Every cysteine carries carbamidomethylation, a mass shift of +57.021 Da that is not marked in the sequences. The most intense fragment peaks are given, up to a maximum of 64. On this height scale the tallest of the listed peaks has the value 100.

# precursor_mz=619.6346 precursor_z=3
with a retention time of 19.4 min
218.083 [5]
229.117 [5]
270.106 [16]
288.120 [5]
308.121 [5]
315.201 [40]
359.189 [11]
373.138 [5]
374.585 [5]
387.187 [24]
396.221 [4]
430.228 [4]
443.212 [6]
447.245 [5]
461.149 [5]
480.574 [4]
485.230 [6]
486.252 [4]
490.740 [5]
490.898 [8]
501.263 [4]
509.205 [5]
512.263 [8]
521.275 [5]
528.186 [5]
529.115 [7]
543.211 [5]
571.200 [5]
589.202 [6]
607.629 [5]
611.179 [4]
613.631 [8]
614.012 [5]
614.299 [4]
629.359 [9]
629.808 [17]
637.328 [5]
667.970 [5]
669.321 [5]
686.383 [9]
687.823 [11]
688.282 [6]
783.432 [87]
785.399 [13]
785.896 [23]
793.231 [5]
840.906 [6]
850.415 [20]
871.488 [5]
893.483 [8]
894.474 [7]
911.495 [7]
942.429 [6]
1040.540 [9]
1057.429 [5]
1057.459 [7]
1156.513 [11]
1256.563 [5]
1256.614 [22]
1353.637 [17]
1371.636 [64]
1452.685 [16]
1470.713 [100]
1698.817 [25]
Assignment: GTEVVDTDEQPGKADPAK - 99%
Mods: none
Molecular formula: C77H125N21O32
Precursor error: +1.1 ppm
Bond coverage: 13 of 17
From protein: Acetyl-CoA acetyltransferase (CCNA_00938, A0A0H3C4Z7)
Residues: 213-230
Species: Caulobacter vibrioides
Order not shown by the fragments: G1-T2, T7-D8, P16-K18
Ion assignments:
218.083 [5] "unknown"
229.117 [5] "int. EV"
270.106 [16] "b3-H2O"
288.120 [5] "b3"
308.121 [5] "unknown"
315.201 [40] "y3"
359.189 [11] "unknown"
373.138 [5] "int. DEQ"
374.585 [5] "unknown"
387.187 [24] "b4"
396.221 [4] "unknown"
430.228 [4] "y4"
443.212 [6] "int. EVVD"
447.245 [5] "y9-H2O++"
461.149 [5] "int. DTDE"
480.574 [4] "unknown"
485.230 [6] "unknown"
486.252 [4] "b5"
490.740 [5] "unknown"
490.898 [8] "unknown"
501.263 [4] "y5"
509.205 [5] "unknown"
512.263 [8] "y10-NH3++"
521.275 [5] "unknown"
528.186 [5] "unknown"
529.115 [7] "unknown"
543.211 [5] "unknown"
571.200 [5] "unknown"
589.202 [6] "unknown"
607.629 [5] "unknown"
611.179 [4] "unknown"
613.631 [8] "precursor-H2O+++"
614.012 [5] "unknown"
614.299 [4] "unknown"
629.359 [9] "y6"
629.808 [17] "unknown"
637.328 [5] "unknown"
667.970 [5] "unknown"
669.321 [5] "unknown"
686.383 [9] "y7"
687.823 [11] "unknown"
688.282 [6] "unknown"
783.432 [87] "y8"
785.399 [13] "y15++"
785.896 [23] "y15++ isotope"
793.231 [5] "unknown"
840.906 [6] "y16-H2O++"
850.415 [20] "unknown"
871.488 [5] "unknown"
893.483 [8] "y9-H2O"
894.474 [7] "y9-NH3"
911.495 [7] "y9"
942.429 [6] "unknown"
1040.540 [9] "y10"
1057.429 [5] "b10-NH3"
1057.459 [7] "unknown"
1156.513 [11] "unknown"
1256.563 [5] "unknown"
1256.614 [22] "y12"
1353.637 [17] "y13-H2O"
1371.636 [64] "y13"
1452.685 [16] "y14-H2O"
1470.713 [100] "y14"
1698.817 [25] "y16"

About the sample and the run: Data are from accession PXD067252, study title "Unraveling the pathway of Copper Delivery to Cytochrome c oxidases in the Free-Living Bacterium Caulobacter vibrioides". Species of origin: Caulobacter vibrioides NA1000. The sample: strain: NA1000; material: whole cells. Digestion of the proteins employed trypsin. The data come from timsTOF Pro.